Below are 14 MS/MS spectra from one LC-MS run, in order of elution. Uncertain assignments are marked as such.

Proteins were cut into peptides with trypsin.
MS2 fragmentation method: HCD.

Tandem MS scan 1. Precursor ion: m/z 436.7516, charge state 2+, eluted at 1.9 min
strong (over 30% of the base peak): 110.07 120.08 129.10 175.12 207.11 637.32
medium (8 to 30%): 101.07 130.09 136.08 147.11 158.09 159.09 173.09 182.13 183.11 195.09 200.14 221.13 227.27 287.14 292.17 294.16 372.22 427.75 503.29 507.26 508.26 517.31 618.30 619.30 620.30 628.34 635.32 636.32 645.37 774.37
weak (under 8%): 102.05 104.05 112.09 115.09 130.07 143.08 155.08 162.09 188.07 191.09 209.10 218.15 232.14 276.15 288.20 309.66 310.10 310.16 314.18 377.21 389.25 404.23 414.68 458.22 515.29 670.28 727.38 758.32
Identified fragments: 175.12 -> y1 | 645.37 -> y5 | 101.07 -> a1 | 427.75 -> precursor-H2O(2+) | 517.31 -> y4 | 200.14 -> a2 | 372.22 -> y3-NH3 | 628.34 -> y5-NH3 | 158.09 -> y1-NH3 | 389.25 -> y3 | 112.09 -> imm. R-NH3 | 288.20 -> y2 | 314.18 -> y5-H2O(2+)
Proposed sequence: QVQQTLR
Assignment confidence: probable, 85%
Also possible: INQIQTR, outside chance, 15%
More than one peptide fits the precursor and some of the fragments.
Precursor error: +1.2 ppm | Explained intensity: 22% | Order not fixed by the main ion series: Q1-V2

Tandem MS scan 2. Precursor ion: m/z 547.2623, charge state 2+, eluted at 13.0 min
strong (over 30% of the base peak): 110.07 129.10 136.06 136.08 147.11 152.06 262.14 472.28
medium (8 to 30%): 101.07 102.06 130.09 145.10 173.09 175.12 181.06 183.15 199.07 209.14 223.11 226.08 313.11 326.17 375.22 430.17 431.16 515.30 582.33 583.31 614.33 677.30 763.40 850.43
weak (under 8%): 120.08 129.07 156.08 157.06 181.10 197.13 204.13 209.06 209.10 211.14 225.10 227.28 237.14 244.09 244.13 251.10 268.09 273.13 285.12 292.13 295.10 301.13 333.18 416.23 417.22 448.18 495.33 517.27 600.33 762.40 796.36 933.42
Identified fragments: 472.28 -> y4 | 136.08 -> imm. Y | 129.10 -> y1-H2O | 262.14 -> y2 | 147.11 -> y1 | 583.31 -> y5-NH3 | 130.09 -> y1-NH3 | 226.08 -> b2-H2O | 101.07 -> imm. Q | 326.17 -> internal-PLD | 850.43 -> y7 | 102.06 -> a1 | 582.33 -> y5-H2O | 375.22 -> y3 | 313.11 -> b3-H2O | 763.40 -> y6 | 244.09 -> b2 | 600.33 -> y5 | 244.13 -> y2-H2O
Proposed sequence: ENSYQPLDK
Assignment confidence: secure, 99%
Precursor error: +1.2 ppm | Explained intensity: 45% | Order not fixed by the main ion series: E1-N2

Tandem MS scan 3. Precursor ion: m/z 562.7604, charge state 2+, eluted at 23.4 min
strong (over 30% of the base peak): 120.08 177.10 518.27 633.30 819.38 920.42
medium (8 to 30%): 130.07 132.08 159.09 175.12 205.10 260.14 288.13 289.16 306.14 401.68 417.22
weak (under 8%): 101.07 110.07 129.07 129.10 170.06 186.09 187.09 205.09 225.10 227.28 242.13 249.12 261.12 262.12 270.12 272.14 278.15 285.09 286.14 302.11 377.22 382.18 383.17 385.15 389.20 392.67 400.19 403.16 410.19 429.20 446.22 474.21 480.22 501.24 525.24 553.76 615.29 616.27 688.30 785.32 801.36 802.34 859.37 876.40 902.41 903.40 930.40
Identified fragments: 633.30 -> y5 | 177.10 -> a2 | 819.38 -> y6 | 518.27 -> y4 | 120.08 -> imm. F | 920.42 -> y7 | 205.10 -> b2 | 159.09 -> imm. W | 288.13 -> b3-H2O | 175.12 -> y1 | 401.68 -> y6-NH3(2+) | 306.14 -> b3 | 417.22 -> y3 | 289.16 -> y2 | 272.14 -> y2-NH3 | 616.27 -> y5-NH3 | 615.29 -> y5-H2O | 187.09 -> b2-H2O | 802.34 -> y6-NH3 | 501.24 -> y4-NH3 | 400.19 -> y3-NH3 | 902.41 -> y7-H2O | 403.16 -> internal-TWD | 249.12 -> internal-FT | 101.07 -> imm. Q | 385.15 -> internal-TWD-H2O | 801.36 -> y6-H2O | 553.76 -> precursor-H2O(2+) | 903.40 -> y7-NH3 | 302.11 -> internal-WD | 474.21 -> b4-H2O | 410.19 -> y6(2+) | 278.15 -> a3 | 525.24 -> y8-H2O(2+)
Proposed sequence: GFTWDTQNR
Assignment confidence: secure, 99%
Precursor error: +1.4 ppm | Explained intensity: 81% | Order not fixed by the main ion series: G1-F2

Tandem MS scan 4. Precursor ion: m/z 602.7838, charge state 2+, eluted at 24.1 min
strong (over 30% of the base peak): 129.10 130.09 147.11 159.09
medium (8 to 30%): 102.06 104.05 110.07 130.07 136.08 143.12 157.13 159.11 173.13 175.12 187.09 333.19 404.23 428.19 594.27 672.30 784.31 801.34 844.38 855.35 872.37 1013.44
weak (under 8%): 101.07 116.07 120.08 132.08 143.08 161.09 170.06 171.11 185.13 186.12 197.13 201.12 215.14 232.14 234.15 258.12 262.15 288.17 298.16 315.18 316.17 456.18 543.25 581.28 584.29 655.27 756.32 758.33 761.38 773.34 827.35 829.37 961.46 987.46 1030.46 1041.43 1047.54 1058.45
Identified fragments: 159.09 -> imm. W | 147.11 -> y1 | 129.10 -> y1-H2O | 130.09 -> y1-NH3 | 872.37 -> b7 | 333.19 -> y2 | 801.34 -> b6 | 594.27 -> precursor-NH3(2+) | 855.35 -> b7-NH3 | 784.31 -> b6-NH3 | 672.30 -> b5 | 844.38 -> a7 | 102.06 -> imm. E | 404.23 -> y3 | 1030.46 -> a8 | 1041.43 -> b8-NH3 | 316.17 -> y2-NH3 | 1058.45 -> b8 | 761.38 -> y6 | 258.12 -> internal-AW | 655.27 -> b5-NH3 | 543.25 -> b4 | 773.34 -> a6 | 315.18 -> y2-H2O
Proposed sequence: (+43.01)-RDEVEEAWK
Assignment confidence: favoured, 75%
Also possible: anything else, outside chance, 25%

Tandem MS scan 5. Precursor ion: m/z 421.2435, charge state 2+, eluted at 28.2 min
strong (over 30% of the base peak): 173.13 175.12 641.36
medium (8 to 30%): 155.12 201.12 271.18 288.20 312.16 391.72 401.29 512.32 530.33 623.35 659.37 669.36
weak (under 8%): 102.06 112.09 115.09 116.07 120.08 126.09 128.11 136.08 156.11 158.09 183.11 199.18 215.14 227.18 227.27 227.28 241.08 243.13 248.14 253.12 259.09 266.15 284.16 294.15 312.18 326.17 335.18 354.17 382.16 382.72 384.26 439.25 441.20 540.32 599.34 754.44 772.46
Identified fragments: 173.13 -> a2 | 641.36 -> y5 | 175.12 -> y1 | 530.33 -> y4 | 512.32 -> y4-H2O | 312.16 -> b3 | 401.29 -> y3 | 271.18 -> y2-NH3 | 288.20 -> y2 | 623.35 -> y5-H2O | 201.12 -> b2 | 354.17 -> internal-LE(-18.01)E | 102.06 -> imm. E | 183.11 -> b2-H2O | 158.09 -> y1-NH3 | 294.15 -> b3-H2O | 199.18 -> internal-II-CO | 215.14 -> internal-EI-CO | 243.13 -> internal-EI | 754.44 -> y6 | 441.20 -> b4 | 112.09 -> imm. R-NH3 | 384.26 -> y3-NH3 | 241.08 -> internal-E(-18.01)E | 284.16 -> a3 | 312.18 -> y5-H2O(2+) | 227.18 -> internal-II
Proposed sequence: SLE(-18.01)EIIR
Assignment confidence: probable, 90%
Precursor error: +2.3 ppm | Explained intensity: 81% | Order not fixed by the main ion series: none

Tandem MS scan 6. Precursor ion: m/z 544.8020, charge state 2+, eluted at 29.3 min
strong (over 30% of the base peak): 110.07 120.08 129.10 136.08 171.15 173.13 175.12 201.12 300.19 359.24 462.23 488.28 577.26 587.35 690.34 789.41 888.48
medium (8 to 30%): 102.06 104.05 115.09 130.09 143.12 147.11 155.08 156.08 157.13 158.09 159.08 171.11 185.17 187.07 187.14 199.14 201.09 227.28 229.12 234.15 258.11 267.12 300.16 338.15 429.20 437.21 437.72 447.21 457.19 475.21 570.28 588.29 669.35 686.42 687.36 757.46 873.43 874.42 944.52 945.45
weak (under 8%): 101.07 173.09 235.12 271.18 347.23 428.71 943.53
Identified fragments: 173.13 -> a2 | 789.41 -> y7 | 201.12 -> b2 | 690.34 -> y6 | 175.12 -> y1 | 888.48 -> y8 | 462.23 -> y4 | 577.26 -> y5 | 300.19 -> b3 | 102.06 -> imm. E | 158.09 -> y1-NH3
Proposed sequence: SLVVLDSAER
Assignment confidence: secure, 99%
Precursor error: +1.9 ppm | Explained intensity: 39% | Order not fixed by the main ion series: S1-L2, S7-E9

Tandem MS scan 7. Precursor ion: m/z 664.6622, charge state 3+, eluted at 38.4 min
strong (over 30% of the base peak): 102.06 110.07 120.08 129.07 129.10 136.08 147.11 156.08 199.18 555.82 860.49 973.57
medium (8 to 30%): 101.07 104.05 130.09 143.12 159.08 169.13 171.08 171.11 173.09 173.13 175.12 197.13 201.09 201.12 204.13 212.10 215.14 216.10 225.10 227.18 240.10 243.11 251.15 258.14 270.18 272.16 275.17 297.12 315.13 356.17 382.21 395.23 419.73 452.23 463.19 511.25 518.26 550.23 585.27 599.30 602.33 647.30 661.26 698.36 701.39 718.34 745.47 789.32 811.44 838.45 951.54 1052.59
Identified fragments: 110.07 -> imm. H | 102.06 -> imm. E | 156.08 -> y1 | 136.08 -> imm. Y | 199.18 -> a2 | 101.07 -> imm. Q | 227.18 -> b2 | 243.11 -> y2 | 550.23 -> y5 | 225.10 -> y2-H2O | 661.26 -> y6-NH3 | 463.19 -> y4 | 789.32 -> y7-NH3 | 258.14 -> internal-GSL | 272.16 -> internal-SLA
Proposed sequence: LLVNTGSLAESTQQSGYSH
Assignment confidence: probable, 85%
Also possible: anything else, outside chance, 15%
Precursor error: +2.6 ppm | Explained intensity: 32% | Order not fixed by the main ion series: V3-Q14, G16-Y17

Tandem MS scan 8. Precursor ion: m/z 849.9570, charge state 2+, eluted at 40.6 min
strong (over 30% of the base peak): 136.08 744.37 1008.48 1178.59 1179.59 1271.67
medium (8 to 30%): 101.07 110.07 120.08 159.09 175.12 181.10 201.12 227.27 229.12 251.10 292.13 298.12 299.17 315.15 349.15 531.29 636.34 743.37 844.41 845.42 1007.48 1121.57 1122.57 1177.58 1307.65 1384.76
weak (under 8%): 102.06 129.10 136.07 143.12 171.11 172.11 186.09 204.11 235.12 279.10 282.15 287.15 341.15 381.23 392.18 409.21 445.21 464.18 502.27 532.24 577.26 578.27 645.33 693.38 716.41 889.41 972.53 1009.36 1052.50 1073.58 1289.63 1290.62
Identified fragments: 1271.67 -> y11 | 175.12 -> y1 | 315.15 -> b2 | 159.09 -> imm. W | 101.07 -> imm. Q | 298.12 -> b2-NH3 | 636.34 -> y11(2+) | 1384.76 -> y12 | 972.53 -> y8 | 502.27 -> y4 | 716.41 -> y6 | 1073.58 -> y9 | 287.15 -> a2
Proposed sequence: WQLPTTQQTLQQAR
Assignment confidence: probable, 90%
Precursor error: +8.5 ppm | Explained intensity: 21% | Order not fixed by the main ion series: W1-Q2, P4-T5, T9-L10, Q11-A13

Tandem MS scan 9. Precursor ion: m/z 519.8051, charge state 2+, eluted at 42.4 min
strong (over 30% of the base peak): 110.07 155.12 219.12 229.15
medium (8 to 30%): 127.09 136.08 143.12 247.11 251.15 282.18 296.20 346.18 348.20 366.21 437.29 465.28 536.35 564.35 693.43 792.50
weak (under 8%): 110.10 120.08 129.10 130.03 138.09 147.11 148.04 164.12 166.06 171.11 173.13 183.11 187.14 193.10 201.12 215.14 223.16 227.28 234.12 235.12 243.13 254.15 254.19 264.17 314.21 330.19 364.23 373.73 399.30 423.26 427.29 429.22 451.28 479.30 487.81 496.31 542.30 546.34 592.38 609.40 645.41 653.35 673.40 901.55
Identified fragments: 219.12 -> a2 | 229.15 -> y2 | 110.07 -> imm. H | 247.11 -> b2 | 366.21 -> y3 | 465.28 -> internal-TLIH | 346.18 -> b3 | 792.50 -> y7 | 348.20 -> y3-H2O | 693.43 -> y6 | 282.18 -> b3-CH4SO | 296.20 -> internal-VTL-H2O | 437.29 -> y8-H2O(2+) | 251.15 -> internal-IH | 215.14 -> internal-TL | 364.23 -> internal-LIH | 609.40 -> b6-CH4SO | 235.12 -> internal-HP | 592.38 -> y5 | 673.40 -> b6 | 183.11 -> b2-CH4SO | 479.30 -> y4 | 314.21 -> internal-VTL | 542.30 -> b5-H2O | 427.29 -> internal-VTLI | 223.16 -> internal-IH-CO | 201.12 -> internal-VT | 173.13 -> internal-VT-CO | 429.22 -> b4-H2O | 496.31 -> b5-CH4SO | 487.81 -> precursor-CH4SO(2+) | 187.14 -> internal-TL-CO
Proposed sequence: M(+15.99)VVTLIHPI
Assignment confidence: secure, 99%
Precursor error: +1.3 ppm | Explained intensity: 71% | Order not fixed by the main ion series: M1-V2, P8-I9

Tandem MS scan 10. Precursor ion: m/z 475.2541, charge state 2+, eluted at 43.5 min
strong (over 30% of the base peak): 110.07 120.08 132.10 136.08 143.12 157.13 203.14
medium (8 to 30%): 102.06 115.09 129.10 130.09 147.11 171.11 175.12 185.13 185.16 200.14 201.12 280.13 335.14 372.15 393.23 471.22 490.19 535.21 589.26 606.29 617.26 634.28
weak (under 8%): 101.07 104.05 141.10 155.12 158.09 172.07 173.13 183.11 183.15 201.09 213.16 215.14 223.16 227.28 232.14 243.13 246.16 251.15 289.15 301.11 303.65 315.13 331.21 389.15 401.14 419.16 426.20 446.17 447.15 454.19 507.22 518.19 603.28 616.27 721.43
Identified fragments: 132.10 -> y1 | 203.14 -> y2 | 136.08 -> imm. Y | 143.12 -> a2 | 335.14 -> internal-NGY | 171.11 -> b2 | 471.22 -> b5 | 634.28 -> b6 | 617.26 -> b6-NH3 | 606.29 -> a6 | 185.13 -> y2-H2O | 102.06 -> imm. E | 372.15 -> internal-AENG | 454.19 -> b5-NH3 | 301.11 -> internal-ENG | 315.13 -> internal-AEN | 616.27 -> b6-H2O
Proposed sequence: VAENGYIAI
Assignment confidence: secure, 99%
Precursor error: +2.1 ppm | Explained intensity: 45% | Order not fixed by the main ion series: V1-A2, E3-G5

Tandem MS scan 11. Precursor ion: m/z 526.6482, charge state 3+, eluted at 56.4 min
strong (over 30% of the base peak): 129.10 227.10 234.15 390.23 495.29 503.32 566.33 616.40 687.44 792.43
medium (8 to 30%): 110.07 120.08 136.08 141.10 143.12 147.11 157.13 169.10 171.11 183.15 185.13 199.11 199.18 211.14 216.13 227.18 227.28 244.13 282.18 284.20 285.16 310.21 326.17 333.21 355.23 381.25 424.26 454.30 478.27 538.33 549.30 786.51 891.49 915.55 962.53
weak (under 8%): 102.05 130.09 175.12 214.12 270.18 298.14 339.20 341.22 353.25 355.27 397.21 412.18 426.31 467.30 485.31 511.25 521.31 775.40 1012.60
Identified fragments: 566.33 -> b6 | 503.32 -> y5 | 390.23 -> y4 | 687.44 -> y7 | 234.15 -> y2 | 792.43 -> b8 | 616.40 -> y6 | 495.29 -> b5 | 227.10 -> internal-PE | 129.10 -> y1-H2O | 157.13 -> internal-AI-CO | 786.51 -> y8 | 891.49 -> b9 | 216.13 -> y2-H2O | 549.30 -> b6-NH3 | 147.11 -> y1 | 282.18 -> b3 | 169.10 -> b2 | 381.25 -> b4 | 333.21 -> y3 | 199.11 -> internal-PE-CO | 310.21 -> internal-PIV | 185.13 -> internal-AI | 284.20 -> internal-VAI | 183.15 -> internal-PI-CO | 538.33 -> a6 | 478.27 -> b5-NH3 | 171.11 -> internal-VA | 962.53 -> b10 | 141.10 -> a2 | 199.18 -> internal-IL-CO | 915.55 -> y9 | 424.26 -> internal-PIVN | 227.18 -> internal-IL | 355.23 -> internal-AILG | 211.14 -> internal-PI | 143.12 -> internal-VA-CO | 326.17 -> internal-PEV | 285.16 -> internal-VNA | 244.13 -> internal-GVS | 353.25 -> a4 | 130.09 -> y1-NH3 | 775.40 -> b8-NH3 | 298.14 -> internal-APE | 214.12 -> internal-VN | 467.30 -> a5 | 412.18 -> internal-NAPE | 270.18 -> internal-LGV | 102.05 -> imm. E | 1012.60 -> y10 | 397.21 -> internal-APEV | 485.31 -> y5-H2O
Proposed sequence: APIVNAPEVAILGVSK
Assignment confidence: secure, 98%
Precursor error: +2.5 ppm | Explained intensity: 91% | Order not fixed by the main ion series: A1-P2

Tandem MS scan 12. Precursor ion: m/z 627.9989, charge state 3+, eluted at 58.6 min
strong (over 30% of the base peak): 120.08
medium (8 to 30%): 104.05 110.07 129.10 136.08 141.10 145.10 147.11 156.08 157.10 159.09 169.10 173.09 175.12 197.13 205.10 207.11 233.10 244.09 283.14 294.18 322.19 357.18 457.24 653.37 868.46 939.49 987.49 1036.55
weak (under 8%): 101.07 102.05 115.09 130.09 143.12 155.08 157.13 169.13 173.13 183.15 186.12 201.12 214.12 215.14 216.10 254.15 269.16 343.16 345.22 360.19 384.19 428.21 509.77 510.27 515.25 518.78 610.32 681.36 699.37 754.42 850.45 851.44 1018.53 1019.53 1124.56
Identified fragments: 120.08 -> imm. F | 653.37 -> y5 | 136.08 -> imm. Y | 147.11 -> y1 | 141.10 -> internal-PA-CO | 1036.55 -> y9 | 244.09 -> internal-NE | 868.46 -> y7 | 169.10 -> internal-PA | 457.24 -> y3 | 129.10 -> y1-H2O | 939.49 -> y8 | 283.14 -> internal-PAN | 357.18 -> internal-NEI | 173.09 -> b2 | 197.13 -> internal-PV | 145.10 -> a2 | 294.18 -> y2 | 1019.53 -> y9-NH3 | 173.13 -> internal-TV-CO | 130.09 -> y1-NH3 | 518.78 -> y9(2+) | 1018.53 -> y9-H2O | 343.16 -> internal-VNE | 509.77 -> y9-H2O(2+) | 254.15 -> b3-H2O | 360.19 -> internal-PVY | 754.42 -> y6 | 510.27 -> y9-NH3(2+) | 169.13 -> internal-PV-CO | 102.05 -> imm. E | 850.45 -> y7-H2O | 201.12 -> internal-TV | 214.12 -> internal-VN | 610.32 -> b6-H2O | 428.21 -> internal-NEIA | 681.36 -> b7-H2O | 515.25 -> b5 | 155.08 -> b2-H2O | 384.19 -> internal-PANT | 186.12 -> internal-VN-CO | 699.37 -> b7 | 216.10 -> internal-NT
Proposed sequence: ATVNEIAFPANTPVYFK
Assignment confidence: secure, 99%
Precursor error: +4.0 ppm | Explained intensity: 67% | Order not fixed by the main ion series: A1-T2, V3-E5, I6-A7, P13-V14

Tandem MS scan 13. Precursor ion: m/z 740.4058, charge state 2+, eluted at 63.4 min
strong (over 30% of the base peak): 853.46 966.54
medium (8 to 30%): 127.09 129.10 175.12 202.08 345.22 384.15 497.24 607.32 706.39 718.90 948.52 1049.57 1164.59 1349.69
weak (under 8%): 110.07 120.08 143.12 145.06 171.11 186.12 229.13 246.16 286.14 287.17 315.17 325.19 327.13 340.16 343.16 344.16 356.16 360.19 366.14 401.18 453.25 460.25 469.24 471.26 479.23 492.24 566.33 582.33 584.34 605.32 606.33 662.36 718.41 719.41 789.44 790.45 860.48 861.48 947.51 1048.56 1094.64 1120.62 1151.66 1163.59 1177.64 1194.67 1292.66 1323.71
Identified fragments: 853.46 -> y7 | 966.54 -> y8 | 706.39 -> y6 | 607.32 -> y5 | 345.22 -> y3 | 175.12 -> y1 | 497.24 -> b5-NH3 | 1349.69 -> y12-NH3 | 286.14 -> b3 | 460.25 -> y4 | 171.11 -> b2 | 1177.64 -> y10-NH3 | 143.12 -> a2 | 343.16 -> b4 | 344.16 -> internal-DGK(+43.01) | 229.13 -> y2-NH3 | 246.16 -> y2 | 401.18 -> internal-GDGK(+43.01) | 1292.66 -> y11-NH3 | 120.08 -> imm. F | 1194.67 -> y10 | 1120.62 -> y9-NH3 | 315.17 -> a4
Proposed sequence: IGDGK(+43.01)IFVFDVAR
Assignment confidence: probable, 85%
Also possible: anything else, outside chance, 15%
Precursor error: +6.0 ppm | Explained intensity: 63% | Order not fixed by the main ion series: I1-G2

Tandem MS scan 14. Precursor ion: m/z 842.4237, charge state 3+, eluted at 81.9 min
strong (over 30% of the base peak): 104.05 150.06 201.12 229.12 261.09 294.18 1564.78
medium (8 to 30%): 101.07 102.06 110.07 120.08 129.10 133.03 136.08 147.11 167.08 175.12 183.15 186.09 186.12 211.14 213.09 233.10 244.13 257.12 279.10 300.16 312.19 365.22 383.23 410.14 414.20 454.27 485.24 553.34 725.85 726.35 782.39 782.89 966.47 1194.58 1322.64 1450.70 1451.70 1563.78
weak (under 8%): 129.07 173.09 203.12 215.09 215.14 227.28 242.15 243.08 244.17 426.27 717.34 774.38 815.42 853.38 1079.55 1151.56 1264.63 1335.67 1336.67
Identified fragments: 261.09 -> y2-H2O | 201.12 -> a2 | 294.18 -> internal-PLT-H2O | 229.12 -> b2 | 1564.78 -> b16 M+1 | 150.06 -> y1 | 104.05 -> imm. M | 1563.78 -> b16 | 110.07 -> imm. H | 312.19 -> internal-PLT | 454.27 -> internal-PLTAA | 183.15 -> internal-LP-CO | 485.24 -> b5 | 211.14 -> internal-LP | 101.07 -> imm. Q | 1451.70 -> b15 M+1 | 300.16 -> b3 | 1450.70 -> b15 | 102.06 -> imm. E | 726.35 -> b15(2+) M+1 | 279.10 -> y2 | 1194.58 -> b12 | 725.85 -> b15(2+) | 782.89 -> b16(2+) M+1 | 383.23 -> internal-PLTA | 410.14 -> y3 | 782.39 -> b16(2+) | 257.12 -> internal-ANA | 1322.64 -> b14 | 414.20 -> b4 | 186.09 -> internal-AN | 553.34 -> internal-PLTAAV | 244.13 -> internal-TAA | 173.09 -> internal-TA | 215.14 -> internal-LT | 717.34 -> b15-NH3(2+) | 242.15 -> internal-QL | 129.07 -> internal-GA
Proposed sequence: DLANALDTSHGVGAQLPLTAAVMEM
Assignment confidence: probable, 90%
Precursor error: +7.6 ppm | Explained intensity: 75% | Order not fixed by the main ion series: D1-L2, L6-V12, G13-A14, P17-V22